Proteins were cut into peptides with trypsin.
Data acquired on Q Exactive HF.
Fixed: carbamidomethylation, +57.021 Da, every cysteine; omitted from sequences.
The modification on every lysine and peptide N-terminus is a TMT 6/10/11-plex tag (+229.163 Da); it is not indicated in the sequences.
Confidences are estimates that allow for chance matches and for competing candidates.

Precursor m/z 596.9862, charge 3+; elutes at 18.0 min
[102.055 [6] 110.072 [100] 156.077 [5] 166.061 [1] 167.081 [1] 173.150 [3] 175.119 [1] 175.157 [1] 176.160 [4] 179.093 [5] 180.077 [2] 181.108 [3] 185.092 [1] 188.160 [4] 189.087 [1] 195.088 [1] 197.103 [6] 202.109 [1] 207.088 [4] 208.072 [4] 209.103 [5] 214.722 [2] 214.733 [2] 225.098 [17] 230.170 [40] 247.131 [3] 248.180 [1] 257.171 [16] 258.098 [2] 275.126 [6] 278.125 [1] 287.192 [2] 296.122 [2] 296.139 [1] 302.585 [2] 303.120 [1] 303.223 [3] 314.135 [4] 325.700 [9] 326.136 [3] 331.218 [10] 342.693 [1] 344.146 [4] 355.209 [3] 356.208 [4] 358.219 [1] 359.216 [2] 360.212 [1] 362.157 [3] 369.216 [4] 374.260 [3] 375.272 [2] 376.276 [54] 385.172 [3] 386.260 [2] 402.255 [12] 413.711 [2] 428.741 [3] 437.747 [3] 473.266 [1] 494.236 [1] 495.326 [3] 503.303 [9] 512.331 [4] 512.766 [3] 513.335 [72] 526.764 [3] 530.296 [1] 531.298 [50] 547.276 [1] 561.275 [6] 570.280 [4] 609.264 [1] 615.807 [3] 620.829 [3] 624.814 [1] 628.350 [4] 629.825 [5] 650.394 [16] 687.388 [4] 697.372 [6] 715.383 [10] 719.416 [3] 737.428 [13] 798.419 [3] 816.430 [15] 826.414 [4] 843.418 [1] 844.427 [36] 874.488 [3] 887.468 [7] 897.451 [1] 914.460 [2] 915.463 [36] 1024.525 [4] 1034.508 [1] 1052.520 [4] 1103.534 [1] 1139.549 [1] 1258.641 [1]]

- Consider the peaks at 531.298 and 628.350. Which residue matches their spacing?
  Measured gap 97.052 versus residue mass 97.053: a match to proline (P).

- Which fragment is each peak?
  376.276,y1
513.335,y2
257.171,y2 2+
650.394,y3
325.700,y3 2+
737.428,y4
369.216,y4 2+
874.488,y5
437.747,y5 2+
473.266,y6 2+
1258.641,y9
629.825,y9 2+
331.218,b1
402.255,b2
531.298,b3
628.350,b4
715.383,b5
844.427,b6
915.463,b7
1052.520,b8
526.764,b8 2+
1139.549,b9
570.280,b9 2+
495.326,y2-H2O
719.416,y4-H2O
360.212,y4-H2O 2+
428.741,y5-H2O 2+
620.829,y9-H2O 2+
697.372,b5-H2O
826.414,b6-H2O
897.451,b7-H2O
1034.508,b8-H2O
561.275,b9-H2O 2+
303.223,a1
374.260,a2
503.303,a3
687.388,a5
816.430,a6
887.468,a7
1024.525,a8
167.081,int. PS-H2O
181.108,int. AH-CO
185.092,int. PS
197.103,int. HS-CO
207.088,int. HS-H2O
209.103,int. AH
225.098,int. HS
247.131,int. HH-CO
275.126,int. HH
296.122,int. EPS-H2O
314.135,int. EPS
344.146,int. HSH-H2O
362.157,int. HSH
385.172,int. AEPS
609.264,int. PSEAHS
102.055,imm E
110.072,imm H
230.170,whole tag

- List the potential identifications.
  TAEPSEAHSHHK [0.99]

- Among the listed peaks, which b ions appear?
  b1, b2, b3, b4, b5, b6, b7, b8 and b9.

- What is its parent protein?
  Selenoprotein P (Selenop, P70274), residues 197 to 208.

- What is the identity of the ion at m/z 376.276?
  The ion y1 gives the peak at m/z 376.276; it corresponds to the last residue (K), charge 1+.